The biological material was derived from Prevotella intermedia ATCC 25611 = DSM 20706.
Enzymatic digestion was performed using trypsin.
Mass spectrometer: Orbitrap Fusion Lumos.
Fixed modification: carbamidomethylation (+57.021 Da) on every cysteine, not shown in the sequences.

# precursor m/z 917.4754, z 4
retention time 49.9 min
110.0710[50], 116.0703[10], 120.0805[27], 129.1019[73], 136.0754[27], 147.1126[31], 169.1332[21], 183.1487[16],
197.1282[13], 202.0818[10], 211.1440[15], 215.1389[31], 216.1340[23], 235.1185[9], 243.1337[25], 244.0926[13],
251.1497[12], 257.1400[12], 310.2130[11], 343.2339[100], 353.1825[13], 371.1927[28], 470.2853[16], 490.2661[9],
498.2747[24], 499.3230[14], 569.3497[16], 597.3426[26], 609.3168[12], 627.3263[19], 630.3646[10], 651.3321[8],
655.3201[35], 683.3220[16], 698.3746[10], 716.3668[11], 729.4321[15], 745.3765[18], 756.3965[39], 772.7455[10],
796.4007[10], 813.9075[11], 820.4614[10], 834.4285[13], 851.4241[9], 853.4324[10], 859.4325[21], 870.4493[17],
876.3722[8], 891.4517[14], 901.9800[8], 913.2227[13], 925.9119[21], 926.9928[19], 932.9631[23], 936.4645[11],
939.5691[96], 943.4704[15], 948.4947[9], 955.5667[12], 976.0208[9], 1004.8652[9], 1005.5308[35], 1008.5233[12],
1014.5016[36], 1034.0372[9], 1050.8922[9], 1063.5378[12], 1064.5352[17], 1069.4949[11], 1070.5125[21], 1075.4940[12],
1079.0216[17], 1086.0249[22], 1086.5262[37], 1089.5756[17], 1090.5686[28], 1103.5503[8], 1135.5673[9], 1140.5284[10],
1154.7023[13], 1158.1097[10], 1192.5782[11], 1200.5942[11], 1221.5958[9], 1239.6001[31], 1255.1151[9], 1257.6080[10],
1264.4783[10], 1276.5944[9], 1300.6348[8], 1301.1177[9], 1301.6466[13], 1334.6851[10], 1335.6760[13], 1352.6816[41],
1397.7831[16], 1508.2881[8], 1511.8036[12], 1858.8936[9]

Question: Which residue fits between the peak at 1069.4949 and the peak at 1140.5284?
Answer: The step is 71.0335; alanine (A) has residue mass 71.0371 and matches it.

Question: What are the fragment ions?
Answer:
- 147.1126: y(1)
- 343.2339: y(3)
- 499.3230: y(5)
- 630.3646: y(6)
- 729.4321: y(7)
- 939.5691: y(9)
- 470.2853: y(9)(2+)
- 1154.7023: y(11)
- 1397.7831: y(13)
- 1004.8652: y(27)(3+)
- 243.1337: b(2)
- 371.1927: b(3)
- 655.3201: b(5)
- 1069.4949: b(9)
- 1140.5284: b(10)
- 1086.0249: b(18)(2+)
- 1135.5673: b(19)(2+)
- 1192.5782: b(20)(2+)
- 129.1019: y(1)-H2O
- 353.1825: b(3)-H2O
- 936.4645: b(8)-H2O
- 215.1389: a(2)
- 627.3263: a(5)
- 913.2227: prec-NH3(4+)
- 310.2130: internal PIV
- 498.2747: internal PIVMG
- 597.3426: internal PIVMGV
- 110.0710: imm(H)
- 120.0805: imm(F)
- 136.0754: imm(Y)
- 1086.5262: b(18)(2+) iso1

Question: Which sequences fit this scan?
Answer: EIQFHPTTDAILHIDFYEVNESKPIVMGVPVK (firm)

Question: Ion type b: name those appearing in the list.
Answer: b2, b3, b5, b9, b10, b18, b19 and b20.

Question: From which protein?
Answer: Large ribosomal subunit protein bL25 (rplY, A0A2M8TU77), residues 81 to 112.